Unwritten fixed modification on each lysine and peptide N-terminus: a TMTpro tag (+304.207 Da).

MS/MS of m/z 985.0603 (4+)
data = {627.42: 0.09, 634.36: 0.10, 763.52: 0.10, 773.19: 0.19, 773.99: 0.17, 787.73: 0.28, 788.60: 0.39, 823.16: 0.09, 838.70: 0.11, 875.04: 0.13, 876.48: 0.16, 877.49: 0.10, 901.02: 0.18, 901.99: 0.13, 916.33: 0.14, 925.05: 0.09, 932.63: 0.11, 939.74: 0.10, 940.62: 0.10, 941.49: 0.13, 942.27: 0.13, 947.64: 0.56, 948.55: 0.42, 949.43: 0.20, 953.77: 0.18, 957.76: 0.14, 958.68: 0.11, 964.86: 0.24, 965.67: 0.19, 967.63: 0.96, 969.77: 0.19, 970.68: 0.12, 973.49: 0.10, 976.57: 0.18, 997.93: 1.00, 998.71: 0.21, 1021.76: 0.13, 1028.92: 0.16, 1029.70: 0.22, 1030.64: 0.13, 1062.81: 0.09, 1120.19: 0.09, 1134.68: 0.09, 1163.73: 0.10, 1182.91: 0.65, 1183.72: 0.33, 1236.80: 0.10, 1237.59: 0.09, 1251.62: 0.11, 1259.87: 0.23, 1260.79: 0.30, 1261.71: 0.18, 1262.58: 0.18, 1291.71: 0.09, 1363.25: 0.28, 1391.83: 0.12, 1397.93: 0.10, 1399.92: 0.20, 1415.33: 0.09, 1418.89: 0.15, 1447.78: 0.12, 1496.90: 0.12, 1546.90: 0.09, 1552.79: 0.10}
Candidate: LTDELAPPKPPLPEGEVPPPRPPPPEEK via the M+1 peak (outside chance) or LTDELAPPKPPLPEGEVPPPR(cit)PPPPEEK (outside chance)
The extra dalton could be deamidation or an isotope peak.
Ions assigned, assuming the first:
- y(8)++, 627.42
- b(3), 634.36
- b(4), 763.52
- y(11)++, 773.19
- b(9)++, 787.73
- y(19)+++, 788.60
- b(5), 876.48
- b(5) 13C, 877.49
- b(6), 947.64
- b(6) 13C, 948.55
- y(16)++, 1028.92
- y(10), 1447.78

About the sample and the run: The origin of the sample is Homo sapiens. The proteins underwent trypsin digestion. Spectra were acquired by CID fragmentation; the instrument was Orbitrap Fusion Lumos. The fragment scans are low resolution (about ±0.5 m/z).